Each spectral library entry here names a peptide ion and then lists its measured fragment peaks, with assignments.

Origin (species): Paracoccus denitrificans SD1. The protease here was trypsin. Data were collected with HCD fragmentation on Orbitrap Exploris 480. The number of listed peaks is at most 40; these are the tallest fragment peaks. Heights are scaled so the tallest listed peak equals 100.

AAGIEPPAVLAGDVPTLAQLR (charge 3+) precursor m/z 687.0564
m/z=143.118 rel=7 assignment=GI-CO internal
m/z=171.113 rel=6 assignment=GI internal
m/z=175.119 rel=5 assignment=y1
m/z=199.108 rel=4 assignment=PT internal
m/z=200.103 rel=7 assignment=b3
m/z=244.092 rel=6 assignment=AGD internal
m/z=285.192 rel=11 assignment=a4
m/z=313.186 rel=6 assignment=b4
m/z=357.176 rel=5 assignment=LAGD internal
m/z=365.217 rel=9 assignment=PPAV internal
m/z=399.745 rel=25 assignment=y7++
m/z=414.234 rel=4 assignment=a5
m/z=442.230 rel=7 assignment=b5
m/z=476.249 rel=4
m/z=478.303 rel=7 assignment=PPAVL internal
m/z=487.300 rel=11 assignment=y4
m/z=549.343 rel=4 assignment=PPAVLA internal
m/z=558.296 rel=5
m/z=558.798 rel=7
m/z=588.327 rel=8
m/z=600.383 rel=10 assignment=y5
m/z=659.363 rel=9
m/z=701.431 rel=14 assignment=y6
m/z=707.372 rel=7 assignment=b8
m/z=721.387 rel=30
m/z=730.406 rel=18
m/z=798.483 rel=100 assignment=y7
m/z=806.440 rel=21 assignment=b9
m/z=809.471 rel=10 assignment=y16++
m/z=820.455 rel=5
m/z=829.466 rel=8
m/z=830.473 rel=8
m/z=897.551 rel=9 assignment=y8
m/z=919.525 rel=8 assignment=b10
m/z=942.557 rel=4
m/z=1012.582 rel=4 assignment=y9
m/z=1069.600 rel=16 assignment=y10
m/z=1116.584 rel=6
m/z=1140.638 rel=8 assignment=y11
m/z=1162.613 rel=6 assignment=b13
Match probability: 0.99

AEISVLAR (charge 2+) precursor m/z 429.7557
m/z=60.594 rel=5
m/z=72.082 rel=17 assignment=imm. V
m/z=73.048 rel=4
m/z=73.159 rel=3
m/z=84.045 rel=3 assignment=imm. E-H2O
m/z=86.097 rel=100 assignment=imm. L/I
m/z=87.056 rel=3
m/z=88.040 rel=5
m/z=91.058 rel=6
m/z=97.362 rel=3
m/z=102.055 rel=17 assignment=imm. E
m/z=129.102 rel=4
m/z=149.045 rel=4
m/z=155.081 rel=15
m/z=167.055 rel=5
m/z=172.071 rel=14
m/z=173.092 rel=73 assignment=a2
m/z=173.128 rel=9 assignment=IS-CO internal
m/z=175.119 rel=17 assignment=y1
m/z=187.107 rel=3 assignment=SV internal
m/z=197.128 rel=3
m/z=201.087 rel=93 assignment=b2
m/z=201.123 rel=10 assignment=IS internal
m/z=215.139 rel=3
m/z=229.130 rel=4 assignment=y2-NH3
m/z=246.156 rel=9 assignment=y2
m/z=271.140 rel=11
m/z=288.202 rel=6
m/z=314.171 rel=3 assignment=b3
m/z=341.018 rel=3
m/z=342.212 rel=5 assignment=y3-NH3
m/z=359.028 rel=26
m/z=359.240 rel=23 assignment=y3
m/z=423.843 rel=3
m/z=458.309 rel=21 assignment=y4
m/z=474.267 rel=11
m/z=545.340 rel=99 assignment=y5
m/z=587.351 rel=17
m/z=658.424 rel=69 assignment=y6
m/z=787.463 rel=3 assignment=y7
Match probability: 0.99

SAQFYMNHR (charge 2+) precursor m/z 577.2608
m/z=84.045 rel=26 assignment=imm. Q-NH3
m/z=84.081 rel=35
m/z=86.097 rel=16
m/z=97.362 rel=16
m/z=101.071 rel=100 assignment=imm. Q
m/z=102.055 rel=11
m/z=110.072 rel=34 assignment=imm. H
m/z=129.102 rel=39
m/z=130.086 rel=25
m/z=131.082 rel=57 assignment=a2
m/z=136.076 rel=26 assignment=imm. Y
m/z=141.102 rel=34
m/z=147.113 rel=41
m/z=157.061 rel=20
m/z=159.076 rel=38 assignment=b2
m/z=169.097 rel=39
m/z=175.071 rel=16
m/z=175.087 rel=10
m/z=175.119 rel=33 assignment=y1
m/z=200.103 rel=12
m/z=203.066 rel=19
m/z=287.134 rel=28 assignment=b3
m/z=297.156 rel=20
m/z=312.177 rel=16 assignment=y2
m/z=355.070 rel=21
m/z=426.221 rel=17 assignment=y3
m/z=475.750 rel=93
m/z=489.228 rel=25
m/z=489.718 rel=31 assignment=y7-NH3++
m/z=491.283 rel=12
m/z=557.261 rel=33 assignment=y4
m/z=654.342 rel=25
m/z=720.322 rel=64 assignment=y5
m/z=782.403 rel=28
m/z=786.376 rel=10
m/z=853.436 rel=37
m/z=867.391 rel=67 assignment=y6
m/z=950.485 rel=20
m/z=978.427 rel=13 assignment=y7-NH3
m/z=995.441 rel=19 assignment=y7
Match probability: 0.90

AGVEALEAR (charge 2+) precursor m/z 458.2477
m/z=72.081 rel=100 assignment=imm. V
m/z=76.485 rel=2
m/z=84.045 rel=1 assignment=imm. E-H2O
m/z=84.081 rel=3
m/z=86.097 rel=9 assignment=imm. L/I
m/z=97.366 rel=2
m/z=101.071 rel=3 assignment=a2
m/z=102.055 rel=4 assignment=imm. E
m/z=129.066 rel=8 assignment=b2
m/z=129.102 rel=14 assignment=GV-CO internal
m/z=155.082 rel=1
m/z=157.097 rel=8 assignment=GV internal
m/z=158.092 rel=1 assignment=y1-NH3
m/z=175.119 rel=7 assignment=y1
m/z=183.113 rel=7
m/z=200.139 rel=3 assignment=a3
m/z=201.087 rel=2 assignment=EA internal
m/z=201.123 rel=8 assignment=VE-CO internal
m/z=228.134 rel=15 assignment=b3
m/z=229.117 rel=9 assignment=VE internal
m/z=244.645 rel=2 assignment=y4++
m/z=246.156 rel=19 assignment=y2
m/z=258.108 rel=2
m/z=286.139 rel=3 assignment=GVE internal
m/z=300.155 rel=2 assignment=VEA internal
m/z=314.170 rel=1 assignment=EAL internal
m/z=329.181 rel=3 assignment=a4
m/z=357.176 rel=4 assignment=b4
m/z=375.198 rel=12 assignment=y3
m/z=400.217 rel=1 assignment=a5
m/z=428.214 rel=1 assignment=b5
m/z=449.244 rel=2 assignment=p-H2O++
m/z=488.283 rel=19 assignment=y4
m/z=545.306 rel=2
m/z=559.320 rel=44 assignment=y5
m/z=658.393 rel=1
m/z=670.351 rel=7
m/z=688.362 rel=54 assignment=y6
m/z=787.429 rel=3 assignment=y7
m/z=844.454 rel=5 assignment=y8
Match probability: 0.99